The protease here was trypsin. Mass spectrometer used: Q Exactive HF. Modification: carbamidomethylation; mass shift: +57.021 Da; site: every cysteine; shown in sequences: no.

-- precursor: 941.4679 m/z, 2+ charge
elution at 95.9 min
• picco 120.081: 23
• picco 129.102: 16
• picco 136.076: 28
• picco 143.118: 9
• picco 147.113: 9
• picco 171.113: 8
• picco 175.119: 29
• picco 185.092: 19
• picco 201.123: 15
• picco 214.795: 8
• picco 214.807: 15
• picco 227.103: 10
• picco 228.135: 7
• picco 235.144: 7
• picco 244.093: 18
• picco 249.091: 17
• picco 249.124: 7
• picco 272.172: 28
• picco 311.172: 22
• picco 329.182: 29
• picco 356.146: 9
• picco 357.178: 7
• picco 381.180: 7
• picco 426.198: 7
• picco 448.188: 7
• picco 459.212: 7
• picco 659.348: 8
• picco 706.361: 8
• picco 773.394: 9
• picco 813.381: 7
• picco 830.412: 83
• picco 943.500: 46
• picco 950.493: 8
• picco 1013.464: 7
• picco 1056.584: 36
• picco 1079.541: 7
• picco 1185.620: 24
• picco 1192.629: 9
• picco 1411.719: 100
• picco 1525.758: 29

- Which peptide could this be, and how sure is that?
  1) ADGINPEELLGNSSAAAPR (confidence 99%)

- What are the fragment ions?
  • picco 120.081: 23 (?)
• picco 129.102: 16 (?)
• picco 136.076: 28 (?)
• picco 143.118: 9 (int GI-CO)
• picco 147.113: 9 (?)
• picco 171.113: 8 (int GI)
• picco 175.119: 29 (y1)
• picco 185.092: 19 (?)
• picco 201.123: 15 (?)
• picco 214.795: 8 (?)
• picco 214.807: 15 (?)
• picco 227.103: 10 (int PE)
• picco 228.135: 7 (int IN)
• picco 235.144: 7 (?)
• picco 244.093: 18 (b3)
• picco 249.091: 17 (?)
• picco 249.124: 7 (?)
• picco 272.172: 28 (y2)
• picco 311.172: 22 (int AAAP)
• picco 329.182: 29 (a4)
• picco 356.146: 9 (int PEE)
• picco 357.178: 7 (b4)
• picco 381.180: 7 (?)
• picco 426.198: 7 (?)
• picco 448.188: 7 (?)
• picco 459.212: 7 (?)
• picco 659.348: 8 (y7)
• picco 706.361: 8 (y14^2)
• picco 773.394: 9 (y8)
• picco 813.381: 7 (y9-NH3)
• picco 830.412: 83 (y9)
• picco 943.500: 46 (y10)
• picco 950.493: 8 (?)
• picco 1013.464: 7 (?)
• picco 1056.584: 36 (y11)
• picco 1079.541: 7 (?)
• picco 1185.620: 24 (y12)
• picco 1192.629: 9 (?)
• picco 1411.719: 100 (y14)
• picco 1525.758: 29 (y15)

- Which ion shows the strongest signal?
  m/z 1411.719 is y14: the last 14 residues (PEELLGNSSAAAPR), charge 1+.

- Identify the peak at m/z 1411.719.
  Identity of m/z 1411.719: y14 - the last 14 residues (PEELLGNSSAAAPR), charge 1+.

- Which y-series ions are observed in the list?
  y1, y2, y7, y8, y9, y10, y11, y12, y14 and y15.